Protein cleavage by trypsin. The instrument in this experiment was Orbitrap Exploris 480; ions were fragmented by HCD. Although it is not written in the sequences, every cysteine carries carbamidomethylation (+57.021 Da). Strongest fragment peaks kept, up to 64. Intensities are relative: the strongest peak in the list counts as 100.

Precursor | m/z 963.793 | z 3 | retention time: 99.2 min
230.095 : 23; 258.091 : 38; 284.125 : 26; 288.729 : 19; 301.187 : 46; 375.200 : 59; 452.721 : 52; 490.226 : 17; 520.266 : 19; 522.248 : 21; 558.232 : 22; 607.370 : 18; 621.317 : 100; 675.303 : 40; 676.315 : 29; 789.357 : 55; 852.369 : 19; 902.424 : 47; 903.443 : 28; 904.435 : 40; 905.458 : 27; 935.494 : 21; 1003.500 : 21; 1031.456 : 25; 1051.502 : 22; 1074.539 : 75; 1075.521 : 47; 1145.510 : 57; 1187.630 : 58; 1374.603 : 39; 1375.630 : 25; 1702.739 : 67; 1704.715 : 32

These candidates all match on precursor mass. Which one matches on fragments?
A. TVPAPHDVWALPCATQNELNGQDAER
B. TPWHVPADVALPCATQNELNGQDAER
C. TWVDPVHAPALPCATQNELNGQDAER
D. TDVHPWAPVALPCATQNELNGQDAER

The peptide is TPWHVPADVALPCATQNELNGQDAER (B).

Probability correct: 99%
Ions assigned: y3 at 375.200 | y4 at 490.226 | y6 at 675.303 | y7 at 789.357 | y8 at 902.424 | y9 at 1031.456 | y10 at 1145.510 | y12 at 1374.603 | y15 at 1702.739 | b4 at 522.248 | b5 at 621.317 | b8 at 904.435 | b8(2+) at 452.721 | b9 at 1003.500 | b10 at 1074.539 | b11 at 1187.630 | int(PC-28) at 230.095 | int(PC) at 258.091 | int(PAD) at 284.125 | int(PWHV) at 520.266 | int(PCATQ) at 558.232